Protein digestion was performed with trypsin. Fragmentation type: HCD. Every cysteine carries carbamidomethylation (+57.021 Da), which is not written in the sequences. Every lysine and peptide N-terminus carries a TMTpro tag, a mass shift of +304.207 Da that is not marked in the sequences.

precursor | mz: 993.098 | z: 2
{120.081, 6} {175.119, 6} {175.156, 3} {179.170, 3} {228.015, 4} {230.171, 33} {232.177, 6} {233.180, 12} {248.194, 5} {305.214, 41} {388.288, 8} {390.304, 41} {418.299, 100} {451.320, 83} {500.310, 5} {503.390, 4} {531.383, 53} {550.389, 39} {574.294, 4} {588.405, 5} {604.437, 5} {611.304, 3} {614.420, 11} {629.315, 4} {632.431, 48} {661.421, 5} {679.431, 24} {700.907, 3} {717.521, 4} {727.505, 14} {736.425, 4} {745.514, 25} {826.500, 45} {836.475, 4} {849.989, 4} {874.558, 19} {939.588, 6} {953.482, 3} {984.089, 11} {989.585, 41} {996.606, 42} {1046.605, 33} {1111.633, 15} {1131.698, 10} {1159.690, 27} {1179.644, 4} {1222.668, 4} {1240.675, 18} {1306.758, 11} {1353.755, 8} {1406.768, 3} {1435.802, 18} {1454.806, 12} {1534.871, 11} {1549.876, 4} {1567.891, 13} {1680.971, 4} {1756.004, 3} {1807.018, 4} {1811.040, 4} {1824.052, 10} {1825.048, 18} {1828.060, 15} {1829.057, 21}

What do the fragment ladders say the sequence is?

Precursor m/z 993.098, charge 2+, neutral mass 1984.181 Da.

Reading from the C-terminal end, the y series starts at water plus a proton (19.018):
y1 451.320: +432.302 = K(+304.21)
y2 550.389: +99.069 = V
y3 679.431: +129.042 = E
y4 826.500: +147.069 = F
y5 939.588: +113.088 = L/I
y6 996.606: +57.018 = G
y7 1111.633: +115.027 = D
y8 1240.675: +129.042 = E
y9 1353.755: +113.080 = L/I
y10 1454.806: +101.051 = T
y11 1567.891: +113.085 = L/I
End of the y ladder to MH+: 417.30 = L/I with the terminal +304.21

Beginning at a proton (1.007), read the b ions from the N-terminus:
b1 418.299: +417.292 = L/I with the terminal +304.21
b2 531.383: +113.084 = L/I
b3 632.431: +101.048 = T
b4 745.514: +113.083 = L/I
b5 874.558: +129.044 = E
b6 989.585: +115.027 = D
b7 1046.605: +57.020 = G
b8 1159.690: +113.085 = L/I
b9 1306.758: +147.068 = F
b10 1435.802: +129.044 = E
b11 1534.871: +99.069 = V
Subtracting water and the last b ion from MH+: 432.31 = K(+304.21)

Peptide: ILTIEDGIFEVK | calculated mass: 1984.174 Da. Telling L from I takes more than these masses.

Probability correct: 99%
Ion assignments: 120.081: F immonium; 305.214: cleaved tag; 390.304: a1; 418.299: b1; 451.320: y1; 503.390: a2; 531.383: b2; 550.389: y2; 604.437: a3; 614.420: b3-H2O; 632.431: b3; 661.421: y3-H2O; 679.431: y3; 717.521: a4; 727.505: b4-H2O; 745.514: b4; 826.500: y4; 874.558: b5; 939.588: y5; 984.089: precursor-H2O^2; 989.585: b6; 996.606: y6; 1046.605: b7; 1111.633: y7; 1131.698: a8; 1159.690: b8; 1222.668: y8-H2O; 1240.675: y8; 1306.758: b9; 1353.755: y9; 1435.802: b10; 1454.806: y10; 1534.871: b11; 1549.876: y11-H2O; 1567.891: y11